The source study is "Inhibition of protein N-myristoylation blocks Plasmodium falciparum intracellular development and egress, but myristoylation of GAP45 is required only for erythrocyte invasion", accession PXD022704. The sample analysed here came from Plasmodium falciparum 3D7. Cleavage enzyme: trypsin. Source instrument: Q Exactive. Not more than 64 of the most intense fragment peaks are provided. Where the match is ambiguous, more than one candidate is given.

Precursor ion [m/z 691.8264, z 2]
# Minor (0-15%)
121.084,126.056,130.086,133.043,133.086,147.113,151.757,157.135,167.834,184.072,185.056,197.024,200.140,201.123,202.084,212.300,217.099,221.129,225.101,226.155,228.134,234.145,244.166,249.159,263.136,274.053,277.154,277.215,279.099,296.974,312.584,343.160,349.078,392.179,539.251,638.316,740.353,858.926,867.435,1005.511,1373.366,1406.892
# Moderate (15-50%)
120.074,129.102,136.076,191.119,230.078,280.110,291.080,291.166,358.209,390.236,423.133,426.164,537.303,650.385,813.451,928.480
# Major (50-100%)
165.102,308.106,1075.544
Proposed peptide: FC(+57.02)FDYIFVGSK (confidence 0.99)
Modifications: carbamidomethylation on C2; Chemical formula: C67H91N13O17S; Share of listed intensity explained: 59%; Bond coverage: 9 of 10; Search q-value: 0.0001; Precursor neutral mass: 1381.638 Da; Residues whose order the peaks leave open: F1-C2
Annotation: y1 (147.113), y2 (234.145), y3 (291.166), y4 (390.236), y5 (537.303), y6 (650.385), y7 (813.451), y8 (928.480), y9 (1075.544), b2 (308.106), y1-H2O (129.102), y1-NH3 (130.086), a2 (280.110), internal YI-CO (249.159), internal YI (277.154), internal DY (279.099), internal DYI (392.179), internal C(+57.02)FD (423.133), internal FDY (426.164), internal FDYI (539.251), immonium C(cam) (133.043), immonium Y (136.076)